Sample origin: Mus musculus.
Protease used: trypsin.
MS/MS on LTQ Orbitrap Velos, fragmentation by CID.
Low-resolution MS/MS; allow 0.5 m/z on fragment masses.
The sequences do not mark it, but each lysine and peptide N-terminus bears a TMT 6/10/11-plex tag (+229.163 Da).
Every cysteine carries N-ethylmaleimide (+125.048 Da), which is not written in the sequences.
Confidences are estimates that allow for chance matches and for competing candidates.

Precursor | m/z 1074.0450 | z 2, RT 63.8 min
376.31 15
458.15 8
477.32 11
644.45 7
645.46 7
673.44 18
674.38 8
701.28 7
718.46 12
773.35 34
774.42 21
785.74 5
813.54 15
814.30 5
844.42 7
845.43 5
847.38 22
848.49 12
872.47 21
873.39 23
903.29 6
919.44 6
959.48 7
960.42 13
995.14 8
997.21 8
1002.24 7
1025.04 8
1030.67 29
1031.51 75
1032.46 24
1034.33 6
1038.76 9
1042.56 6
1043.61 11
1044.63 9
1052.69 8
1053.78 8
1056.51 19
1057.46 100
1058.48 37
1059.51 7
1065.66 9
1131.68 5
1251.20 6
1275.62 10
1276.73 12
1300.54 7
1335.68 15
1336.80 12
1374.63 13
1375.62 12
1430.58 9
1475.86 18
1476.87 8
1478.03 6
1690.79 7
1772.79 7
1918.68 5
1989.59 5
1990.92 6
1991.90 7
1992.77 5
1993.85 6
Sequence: CWEVSDPEEQLTK
Match confidence: very strong
Next best: nothing close
Mods: only the fixed ones | Molecular formula: C89[13C]8H149N19[15N]2O31S | Explained intensity: 42% | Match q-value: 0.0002 | Precursor neutral mass: 2146.075 Da | Order not fixed by the main ion series: S5-E8, Q10-L11
Peak identities:
- y1, 376.31
- b1, 458.15
- y2, 477.32
- b2, 644.45
- y4, 718.46
- b3, 773.35
- b3 M+1, 774.42
- a4, 844.42
- y5, 847.38
- y5 M+1, 848.49
- b4, 872.47
- b6-H2O, 1056.51
- b6-NH3, 1057.46
- b6-NH3 M+1, 1058.48
- y9, 1275.62
- b8, 1300.54
- y10, 1374.63
- y10 M+1, 1375.62